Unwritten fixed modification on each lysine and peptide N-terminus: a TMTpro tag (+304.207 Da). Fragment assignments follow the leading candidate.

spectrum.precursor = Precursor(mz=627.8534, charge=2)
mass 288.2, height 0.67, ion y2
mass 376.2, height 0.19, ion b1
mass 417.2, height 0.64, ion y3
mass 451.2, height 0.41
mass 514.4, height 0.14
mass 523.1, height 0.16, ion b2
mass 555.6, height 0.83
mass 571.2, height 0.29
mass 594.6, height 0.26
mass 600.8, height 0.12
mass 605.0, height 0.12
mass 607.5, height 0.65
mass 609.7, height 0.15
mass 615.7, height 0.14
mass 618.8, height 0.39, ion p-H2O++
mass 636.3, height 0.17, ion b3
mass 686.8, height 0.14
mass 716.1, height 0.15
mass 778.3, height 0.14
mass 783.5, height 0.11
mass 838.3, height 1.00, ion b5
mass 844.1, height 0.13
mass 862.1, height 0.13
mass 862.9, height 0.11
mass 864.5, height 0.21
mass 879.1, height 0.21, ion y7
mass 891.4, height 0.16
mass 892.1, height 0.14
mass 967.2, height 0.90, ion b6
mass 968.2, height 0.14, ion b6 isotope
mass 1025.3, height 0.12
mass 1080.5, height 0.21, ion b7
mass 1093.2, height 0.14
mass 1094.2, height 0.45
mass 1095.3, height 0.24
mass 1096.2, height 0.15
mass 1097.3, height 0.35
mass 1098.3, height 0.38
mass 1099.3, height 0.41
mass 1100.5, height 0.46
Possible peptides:
1) AFLSDELR, probability 99%
Modified residues: only the fixed ones
Mass error: -1.4 ppm
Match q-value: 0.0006
Stretches of unproven order: S4-D5

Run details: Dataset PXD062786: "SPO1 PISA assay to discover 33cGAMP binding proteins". Sample origin: Bacillus phage SPO1. Infected lysate plus ligand (200 µM) heated 48–58 °C; soluble fraction reduced, alkylated, precipitated, trypsin/LysC digested, TMTpro 16-plex labelled, pooled, high-pH fractionated (6); Orbitrap Eclipse with FAIMS, 180-min nanoLC, SPS-MS3 quantification. Sample details: material: phage-infected cell lysate; extract: soluble protein after heat treatment (PISA); multiplexed conditions: buffer control, 3′3′-cGAMP 200 µM, 3′3′-cGG 200 µM; heat gradient 48–58 °C. The peptides come from proteins digested with trypsin. Note that the data were acquired on Orbitrap Eclipse with CID fragmentation. Fragments were measured at unit resolution, so match them within 0.5 m/z.